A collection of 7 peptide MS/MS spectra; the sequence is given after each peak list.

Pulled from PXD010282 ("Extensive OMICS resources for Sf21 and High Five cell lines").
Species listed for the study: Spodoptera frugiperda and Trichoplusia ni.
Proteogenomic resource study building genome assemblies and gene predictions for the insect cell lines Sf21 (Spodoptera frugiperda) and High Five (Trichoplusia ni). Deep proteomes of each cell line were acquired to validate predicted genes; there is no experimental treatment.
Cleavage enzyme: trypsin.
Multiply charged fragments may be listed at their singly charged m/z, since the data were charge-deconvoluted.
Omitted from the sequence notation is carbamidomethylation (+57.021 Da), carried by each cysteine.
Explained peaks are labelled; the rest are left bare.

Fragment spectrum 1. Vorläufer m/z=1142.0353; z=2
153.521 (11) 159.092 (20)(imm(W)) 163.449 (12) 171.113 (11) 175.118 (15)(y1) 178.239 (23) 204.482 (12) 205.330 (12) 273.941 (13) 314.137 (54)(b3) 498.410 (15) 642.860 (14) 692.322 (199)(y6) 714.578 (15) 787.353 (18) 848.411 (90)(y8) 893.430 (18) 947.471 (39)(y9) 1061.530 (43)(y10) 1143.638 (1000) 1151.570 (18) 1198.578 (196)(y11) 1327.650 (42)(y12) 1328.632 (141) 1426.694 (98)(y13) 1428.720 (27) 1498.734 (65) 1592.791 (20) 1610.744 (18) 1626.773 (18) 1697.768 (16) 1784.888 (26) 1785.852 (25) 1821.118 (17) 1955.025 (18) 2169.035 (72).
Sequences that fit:
1. DPTWSAQAVEHNVGVPMMGTR: 90%
Order taken from the database: D1-T3, W4-A8, G14-V15, P16-T20

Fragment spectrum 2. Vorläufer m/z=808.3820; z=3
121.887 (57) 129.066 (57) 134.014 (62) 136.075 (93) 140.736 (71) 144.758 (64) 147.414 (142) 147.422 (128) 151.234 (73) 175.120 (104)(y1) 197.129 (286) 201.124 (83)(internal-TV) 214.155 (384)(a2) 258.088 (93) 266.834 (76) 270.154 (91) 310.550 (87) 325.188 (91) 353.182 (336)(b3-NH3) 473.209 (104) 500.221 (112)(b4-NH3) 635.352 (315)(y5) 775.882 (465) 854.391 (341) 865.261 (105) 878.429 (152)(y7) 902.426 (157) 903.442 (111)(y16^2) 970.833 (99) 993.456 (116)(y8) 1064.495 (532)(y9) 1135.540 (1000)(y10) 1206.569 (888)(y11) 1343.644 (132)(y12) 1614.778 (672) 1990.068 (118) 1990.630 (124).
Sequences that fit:
1. QIQM[+15.9949]TVFDTHAAADQDEFLAR: 90%
Order taken from the database: Q1-T5, V6-T9, Q15-D16, E17-A20

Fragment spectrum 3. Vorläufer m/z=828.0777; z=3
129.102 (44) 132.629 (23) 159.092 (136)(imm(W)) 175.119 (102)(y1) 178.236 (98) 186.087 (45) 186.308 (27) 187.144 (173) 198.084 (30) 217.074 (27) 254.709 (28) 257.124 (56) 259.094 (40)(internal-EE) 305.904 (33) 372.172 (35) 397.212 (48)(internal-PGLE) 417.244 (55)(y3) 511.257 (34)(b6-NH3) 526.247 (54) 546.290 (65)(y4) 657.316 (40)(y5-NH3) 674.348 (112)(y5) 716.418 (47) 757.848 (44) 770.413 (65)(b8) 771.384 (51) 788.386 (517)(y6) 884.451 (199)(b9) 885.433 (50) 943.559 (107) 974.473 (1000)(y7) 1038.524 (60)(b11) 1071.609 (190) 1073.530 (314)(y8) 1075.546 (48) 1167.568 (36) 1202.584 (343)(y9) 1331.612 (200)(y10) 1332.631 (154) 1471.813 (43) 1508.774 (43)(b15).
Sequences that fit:
1. IGKGDGIENPGLEEVWNQEIER: 99%
Order taken from the database: I1-E8, P10-G11, I20-E21

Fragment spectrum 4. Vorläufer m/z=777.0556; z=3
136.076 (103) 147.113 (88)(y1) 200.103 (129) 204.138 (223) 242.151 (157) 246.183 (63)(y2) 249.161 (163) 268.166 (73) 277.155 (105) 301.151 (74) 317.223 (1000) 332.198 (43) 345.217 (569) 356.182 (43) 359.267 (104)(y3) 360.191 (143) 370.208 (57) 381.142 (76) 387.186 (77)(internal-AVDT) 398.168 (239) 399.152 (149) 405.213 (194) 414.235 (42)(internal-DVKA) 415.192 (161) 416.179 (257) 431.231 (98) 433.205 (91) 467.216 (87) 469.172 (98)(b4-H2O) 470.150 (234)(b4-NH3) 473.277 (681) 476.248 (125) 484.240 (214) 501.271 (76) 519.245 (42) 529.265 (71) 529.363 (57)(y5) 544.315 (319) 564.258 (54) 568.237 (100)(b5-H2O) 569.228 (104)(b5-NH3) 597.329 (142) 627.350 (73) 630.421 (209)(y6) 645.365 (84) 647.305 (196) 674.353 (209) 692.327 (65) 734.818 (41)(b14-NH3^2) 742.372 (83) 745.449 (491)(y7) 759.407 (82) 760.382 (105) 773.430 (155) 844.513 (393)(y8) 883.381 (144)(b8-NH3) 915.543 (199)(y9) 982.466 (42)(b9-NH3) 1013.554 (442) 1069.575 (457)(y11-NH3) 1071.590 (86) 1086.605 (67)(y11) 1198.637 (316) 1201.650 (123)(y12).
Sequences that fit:
1. QENDVKADVEDGNAVDTGILVK: 90%
Order taken from the database: Q1-E10, G12-N13, G18-I19

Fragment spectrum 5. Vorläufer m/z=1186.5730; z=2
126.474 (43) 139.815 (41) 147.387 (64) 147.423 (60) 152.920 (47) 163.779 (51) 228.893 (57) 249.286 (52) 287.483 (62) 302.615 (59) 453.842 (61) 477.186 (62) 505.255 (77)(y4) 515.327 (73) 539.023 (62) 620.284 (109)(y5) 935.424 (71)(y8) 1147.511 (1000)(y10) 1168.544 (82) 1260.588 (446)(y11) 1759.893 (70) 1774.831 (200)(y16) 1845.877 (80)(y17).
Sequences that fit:
1. VDIAQASGQEILPDSLDDCGLR: 90%
Order taken from the database: V1-Q5, S7-I11, P13-D14, S15-D17, C19-R22

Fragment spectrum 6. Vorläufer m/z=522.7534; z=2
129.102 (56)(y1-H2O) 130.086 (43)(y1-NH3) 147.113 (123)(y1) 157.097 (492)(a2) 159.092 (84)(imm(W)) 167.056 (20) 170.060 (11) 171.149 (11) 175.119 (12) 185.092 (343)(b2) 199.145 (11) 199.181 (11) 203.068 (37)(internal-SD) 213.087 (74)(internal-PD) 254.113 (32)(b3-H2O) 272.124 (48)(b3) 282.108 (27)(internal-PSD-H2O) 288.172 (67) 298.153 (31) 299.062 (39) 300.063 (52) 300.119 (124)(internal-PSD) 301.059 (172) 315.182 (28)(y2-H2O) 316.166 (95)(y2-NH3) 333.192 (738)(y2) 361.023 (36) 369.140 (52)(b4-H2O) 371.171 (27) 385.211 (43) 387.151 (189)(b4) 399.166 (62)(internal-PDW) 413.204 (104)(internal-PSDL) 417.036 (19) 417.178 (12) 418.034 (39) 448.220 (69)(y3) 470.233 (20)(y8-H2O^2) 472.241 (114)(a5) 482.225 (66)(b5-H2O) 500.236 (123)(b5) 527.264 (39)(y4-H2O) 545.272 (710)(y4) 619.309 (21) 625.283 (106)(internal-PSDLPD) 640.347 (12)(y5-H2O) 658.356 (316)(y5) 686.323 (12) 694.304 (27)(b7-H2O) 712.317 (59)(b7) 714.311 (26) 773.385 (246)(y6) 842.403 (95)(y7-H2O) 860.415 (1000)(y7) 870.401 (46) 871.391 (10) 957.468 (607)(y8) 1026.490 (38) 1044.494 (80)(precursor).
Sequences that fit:
1. SPSDLPDWK: 99%
Order taken from the database: none

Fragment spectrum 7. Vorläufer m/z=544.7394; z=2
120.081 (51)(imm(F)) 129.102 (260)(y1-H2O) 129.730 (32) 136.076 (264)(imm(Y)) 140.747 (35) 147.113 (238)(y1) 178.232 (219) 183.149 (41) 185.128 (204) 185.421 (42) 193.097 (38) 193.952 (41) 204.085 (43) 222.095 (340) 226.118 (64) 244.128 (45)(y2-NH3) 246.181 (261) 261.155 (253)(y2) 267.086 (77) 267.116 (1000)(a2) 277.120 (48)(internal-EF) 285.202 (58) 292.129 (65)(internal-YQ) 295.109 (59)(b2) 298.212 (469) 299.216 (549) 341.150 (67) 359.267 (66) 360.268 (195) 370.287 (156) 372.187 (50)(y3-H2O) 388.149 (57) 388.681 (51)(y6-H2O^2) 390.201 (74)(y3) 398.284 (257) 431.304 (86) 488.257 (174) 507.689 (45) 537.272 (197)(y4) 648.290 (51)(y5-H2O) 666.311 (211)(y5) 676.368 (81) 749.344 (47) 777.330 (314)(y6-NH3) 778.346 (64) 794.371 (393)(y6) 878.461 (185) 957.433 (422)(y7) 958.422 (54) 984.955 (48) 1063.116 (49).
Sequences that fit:
1. MYQEFENK: 99%
Order taken from the database: none